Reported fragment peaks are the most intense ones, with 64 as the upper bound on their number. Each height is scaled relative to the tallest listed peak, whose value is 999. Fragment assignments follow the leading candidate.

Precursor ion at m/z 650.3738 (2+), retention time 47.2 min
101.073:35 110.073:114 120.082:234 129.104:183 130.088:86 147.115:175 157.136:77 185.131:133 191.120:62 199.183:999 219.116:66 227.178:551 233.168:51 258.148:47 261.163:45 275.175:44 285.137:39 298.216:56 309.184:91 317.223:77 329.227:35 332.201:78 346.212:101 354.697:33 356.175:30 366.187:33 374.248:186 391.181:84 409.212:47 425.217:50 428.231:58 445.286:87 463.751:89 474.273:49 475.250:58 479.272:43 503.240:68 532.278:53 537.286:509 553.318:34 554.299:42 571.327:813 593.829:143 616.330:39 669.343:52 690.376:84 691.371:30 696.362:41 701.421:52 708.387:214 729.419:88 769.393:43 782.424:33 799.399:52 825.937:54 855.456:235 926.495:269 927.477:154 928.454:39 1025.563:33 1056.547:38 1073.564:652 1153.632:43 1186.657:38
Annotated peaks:
| m/z | ion |
|---|---|
| 147.115 | y1 +K |
| 275.175 | y2 +Q |
| 346.212 | y3 +A |
| 474.273 | y4 +Q |
| 571.327 | y5 +P |
| 708.387 | y6 +H |
| 354.697 | y6++ |
| 855.456 | y7 +F |
| 428.231 | y7++ |
| 926.495 | y8 +A |
| 463.751 | y8++ |
| 1073.564 | y9 +F |
| 537.286 | y9++ |
| 1186.657 | y10 +I |
| 593.829 | y10++ |
| 227.178 | b2 +II |
| 374.248 | b3 +F |
| 445.286 | b4 +A |
| 729.419 | b6 +FH |
| 1025.563 | b9 +PQA |
| 1153.632 | b10 +Q |
| 129.104 | y1-H2O |
| 130.088 | y1-NH3 |
| 258.148 | y2-NH3 |
| 554.299 | y5-NH3 |
| 1056.547 | y9-NH3 |
| 199.183 | a2 |
| 701.421 | a6 |
| 191.120 | int FA-CO |
| 219.116 | int FA |
| 233.168 | int IF-CO |
| 261.163 | int IF |
| 285.137 | int FH |
| 332.201 | int IFA |
| 356.175 | int AFH |
| 366.187 | int FAF |
| 425.217 | int PQAQ |
| 479.272 | int IFAF |
| 101.073 | imm Q |
| 110.073 | imm H |
| 120.082 | imm F |
Call: IIFAFHPQAQK, probability 99%
Elemental formula: C63H94N16O14; Error: +15.0 ppm; Bonds covered: 10 of 10; From protein: Aldehyde-alcohol dehydrogenase (adhE, A0AB35G039); Position in protein: 155-165; Species: Leuconostoc gelidum; Termini: one end was not made by the enzyme

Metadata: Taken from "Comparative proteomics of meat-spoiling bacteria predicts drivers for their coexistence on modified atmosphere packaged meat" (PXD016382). Peptides were generated by digestion with trypsin. Mass spectrometer: Q Exactive HF-X. Fragmentation method: HCD.